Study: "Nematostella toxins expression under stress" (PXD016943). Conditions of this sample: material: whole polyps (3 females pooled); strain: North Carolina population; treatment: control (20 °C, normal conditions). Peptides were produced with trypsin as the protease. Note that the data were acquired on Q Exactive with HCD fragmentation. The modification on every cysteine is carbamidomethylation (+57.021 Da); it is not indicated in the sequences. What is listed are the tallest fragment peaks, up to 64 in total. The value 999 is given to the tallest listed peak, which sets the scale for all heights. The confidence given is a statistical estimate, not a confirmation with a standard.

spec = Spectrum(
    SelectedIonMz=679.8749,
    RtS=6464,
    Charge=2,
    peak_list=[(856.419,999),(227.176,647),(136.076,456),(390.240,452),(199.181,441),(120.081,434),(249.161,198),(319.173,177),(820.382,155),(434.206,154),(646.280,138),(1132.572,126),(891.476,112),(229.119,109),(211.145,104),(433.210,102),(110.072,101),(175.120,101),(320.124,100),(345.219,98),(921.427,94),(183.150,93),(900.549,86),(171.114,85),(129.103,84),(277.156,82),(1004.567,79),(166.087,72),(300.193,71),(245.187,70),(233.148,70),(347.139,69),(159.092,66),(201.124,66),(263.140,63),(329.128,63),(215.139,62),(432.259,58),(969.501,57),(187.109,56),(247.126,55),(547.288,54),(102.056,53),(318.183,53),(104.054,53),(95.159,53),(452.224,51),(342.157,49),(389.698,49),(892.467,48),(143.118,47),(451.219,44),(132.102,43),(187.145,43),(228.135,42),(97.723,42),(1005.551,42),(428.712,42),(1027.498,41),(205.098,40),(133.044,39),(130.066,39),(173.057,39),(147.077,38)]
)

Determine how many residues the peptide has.
12 residues in total.

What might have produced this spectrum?
- LIYIPLPDDGSR (0.99)

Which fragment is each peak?
175.120 (y(1)+), 319.173 (y(3)+), 646.280 (y(6)+), 856.419 (y(8)+), 428.712 (y(8)++), 969.501 (y(9)+), 1132.572 (y(10)+), 227.176 (b(2)+), 390.240 (b(3)+), 199.181 (a(2)+), 173.057 (int. DG), 183.150 (int. IP-CO), 211.145 (int. IP), 249.161 (int. IY-CO), 277.156 (int. IY), 136.076 (immonium Y)

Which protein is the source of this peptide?
vesicle-fusing ATPase (NEMVEDRAFT_v1g190325, A7SJ61), residues 637 to 648.